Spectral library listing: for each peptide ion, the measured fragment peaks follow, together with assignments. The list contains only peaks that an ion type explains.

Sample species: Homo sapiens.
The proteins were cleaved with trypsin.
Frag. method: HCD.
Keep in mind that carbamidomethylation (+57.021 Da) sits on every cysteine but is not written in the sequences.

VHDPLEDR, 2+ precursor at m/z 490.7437
110.072|10 imm(H)
175.119|12 y1
209.140|10 a2
237.135|48 b2
253.093|21 internal-HD
290.145|11 y2
334.151|4 b3-H2O
352.162|23 b3
441.209|34 y7^2+
455.214|2 internal-DPLE
532.271|2 y4
612.301|2 y5-NH3
629.325|100 y5
726.343|1 y6-H2O
727.325|2 y6-NH3
744.351|40 y6
881.409|2 y7
P(correct): 99%